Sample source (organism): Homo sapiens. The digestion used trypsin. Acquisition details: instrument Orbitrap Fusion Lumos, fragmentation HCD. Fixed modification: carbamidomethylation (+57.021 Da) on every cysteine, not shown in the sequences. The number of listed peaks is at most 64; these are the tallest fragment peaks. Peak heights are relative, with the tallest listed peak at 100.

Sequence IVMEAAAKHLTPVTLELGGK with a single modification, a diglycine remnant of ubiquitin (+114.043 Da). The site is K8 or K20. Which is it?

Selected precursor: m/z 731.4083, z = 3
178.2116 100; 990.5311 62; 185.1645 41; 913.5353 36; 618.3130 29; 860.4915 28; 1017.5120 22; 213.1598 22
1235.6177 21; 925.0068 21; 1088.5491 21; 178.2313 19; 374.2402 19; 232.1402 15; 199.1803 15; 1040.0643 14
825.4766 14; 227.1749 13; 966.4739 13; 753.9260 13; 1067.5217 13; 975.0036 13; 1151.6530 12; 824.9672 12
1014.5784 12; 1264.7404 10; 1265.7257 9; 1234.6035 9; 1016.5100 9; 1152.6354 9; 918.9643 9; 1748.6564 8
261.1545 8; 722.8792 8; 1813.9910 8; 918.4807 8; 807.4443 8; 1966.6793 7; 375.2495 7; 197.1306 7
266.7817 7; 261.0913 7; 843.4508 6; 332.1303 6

K8 carries the modification: IVMEAAAK[GG]HLTPVTLELGGK. The assignment to K8 agrees with y4 at 374.2402, y9 at 913.5353 and y10 at 1014.5784, while the assignment to K20 does not.

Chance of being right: 99%
Assignments: 185.1645 [a2]; 213.1598 [b2]; 261.1545 [y3]; 374.2402 [y4]; 753.9260 [y13(2+)]; 824.9672 [y15(2+)]; 860.4915 [y16(2+)]; 913.5353 [y9]; 925.0068 [y17(2+)]; 990.5311 [y18(2+)]; 1014.5784 [y10]; 1040.0643 [y19(2+)]; 1264.7404 [y12]